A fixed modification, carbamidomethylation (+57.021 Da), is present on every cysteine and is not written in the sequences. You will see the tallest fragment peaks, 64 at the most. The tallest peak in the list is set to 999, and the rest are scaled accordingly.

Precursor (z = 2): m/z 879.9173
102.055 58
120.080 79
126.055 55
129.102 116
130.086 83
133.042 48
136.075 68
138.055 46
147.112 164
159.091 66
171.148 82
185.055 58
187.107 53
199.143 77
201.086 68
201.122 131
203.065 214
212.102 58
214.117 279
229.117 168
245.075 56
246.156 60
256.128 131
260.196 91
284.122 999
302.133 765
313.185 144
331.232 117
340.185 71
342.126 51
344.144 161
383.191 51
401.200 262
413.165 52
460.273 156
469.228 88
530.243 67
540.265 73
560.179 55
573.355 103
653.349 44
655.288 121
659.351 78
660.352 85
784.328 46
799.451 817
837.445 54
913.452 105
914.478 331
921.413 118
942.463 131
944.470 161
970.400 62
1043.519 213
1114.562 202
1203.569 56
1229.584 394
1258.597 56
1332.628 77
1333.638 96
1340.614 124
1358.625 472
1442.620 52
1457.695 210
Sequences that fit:
  DSVVEDAEDPELEAIK, probability 0.99
Mods: none; Elemental formula: C74H119N17O32; Theoretical neutral mass: 1757.8207 Da; Error: -0.4 ppm; Share of listed intensity explained: 75%; Cleavages seen: 13 of 15; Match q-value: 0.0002; Observed mass: 1757.820 Da; Residues whose order the peaks leave open: D1-S2, P10-E11
Peaks accounted for: 102.055: immonium E, 129.102: y1-H2O+, 130.086: y1-NH3+, 147.112: y1+, 171.148: VV-CO internal, 185.055: b2-H2O+, 187.107: SV internal, 199.143: VV internal, 201.086: AE internal, 201.122: VE-CO internal, 203.065: b2+, 229.117: VE internal, 245.075: ED internal, 260.196: y2+, 284.122: b3-H2O+, 302.133: b3+, 331.232: y3+, 340.185: PEL internal, 342.126: EDP internal, 344.144: VED internal, 383.191: b4-H2O+, 401.200: b4+, 413.165: AEDP internal, 460.273: y4+, 469.228: PELE internal, 530.243: b5+, 540.265: PELEA internal, 573.355: y5+, 653.349: PELEAI internal, 799.451: y7+, 914.478: y8+, 1043.519: y9+, 1114.562: y10+, 1229.584: y11+, 1340.614: y12-H2O+, 1358.625: y12+, 1457.695: y13+

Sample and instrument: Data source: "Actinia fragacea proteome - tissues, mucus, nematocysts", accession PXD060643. In terms of species, the sample is from Actinia fragacea. Recorded for this sample: extract: SDT buffer protein extract, trypsin digest. Proteins were digested with trypsin. Acquisition was done on Q Exactive HF.